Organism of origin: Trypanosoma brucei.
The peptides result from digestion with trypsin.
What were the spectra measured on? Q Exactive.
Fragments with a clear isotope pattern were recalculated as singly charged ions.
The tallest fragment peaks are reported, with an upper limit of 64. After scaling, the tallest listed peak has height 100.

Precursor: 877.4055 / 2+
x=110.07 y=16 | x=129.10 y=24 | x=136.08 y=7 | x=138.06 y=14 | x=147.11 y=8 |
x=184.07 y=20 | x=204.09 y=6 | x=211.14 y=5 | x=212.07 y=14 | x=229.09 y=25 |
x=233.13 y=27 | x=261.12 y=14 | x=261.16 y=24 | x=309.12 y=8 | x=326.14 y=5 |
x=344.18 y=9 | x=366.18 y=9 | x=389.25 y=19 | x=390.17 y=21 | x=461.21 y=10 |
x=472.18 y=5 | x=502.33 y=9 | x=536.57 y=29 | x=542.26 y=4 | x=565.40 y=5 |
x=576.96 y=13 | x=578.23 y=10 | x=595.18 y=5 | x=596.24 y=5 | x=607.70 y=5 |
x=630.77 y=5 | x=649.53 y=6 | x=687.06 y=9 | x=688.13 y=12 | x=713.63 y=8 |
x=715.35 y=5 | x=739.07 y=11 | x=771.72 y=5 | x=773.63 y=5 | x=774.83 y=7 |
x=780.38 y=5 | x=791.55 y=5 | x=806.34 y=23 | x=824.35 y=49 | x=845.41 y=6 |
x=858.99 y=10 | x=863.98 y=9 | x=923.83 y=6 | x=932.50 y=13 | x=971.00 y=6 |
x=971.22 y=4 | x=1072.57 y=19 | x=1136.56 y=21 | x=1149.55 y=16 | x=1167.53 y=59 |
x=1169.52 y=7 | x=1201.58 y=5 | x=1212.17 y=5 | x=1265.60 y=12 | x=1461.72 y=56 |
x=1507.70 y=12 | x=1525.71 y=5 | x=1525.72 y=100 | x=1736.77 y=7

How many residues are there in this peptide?
Residue count: 15.

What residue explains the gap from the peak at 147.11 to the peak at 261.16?
For a gap of 114.05, the match is asparagine (N), with residue mass 114.04.

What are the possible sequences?
NNPYEGM(+15.99)TAEEIKNK - firm, 99%

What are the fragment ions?
y1-H2O = 129.10; Imm-Y = 136.08; y1 = 147.11; b2-NH3 = 212.07; b2 = 229.09; y2 = 261.16; b3-NH3 = 309.12; b3 = 326.14; y3 = 389.25; internal-PYE = 390.17; b4-NH3 = 472.18; y4 = 502.33; prec-CH4SO^2 = 845.41; y8 = 932.50; y10-CH4SO = 1072.57; y10 = 1136.56; y11 = 1265.60; y13-CH4SO = 1461.72; y13-H2O = 1507.70; y13 = 1525.72

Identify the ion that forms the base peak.
The ion y13 accounts for m/z 1525.72: the last 13 residues (PYEGMTAEEIKNK), charge 1+.

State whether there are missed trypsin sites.
It contains 1, located after K13.

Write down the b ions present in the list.
b2 and b3.

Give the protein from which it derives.
STI1 domain-containing protein (Tb06.4F7.320, Q585Z8), residues 130 to 144.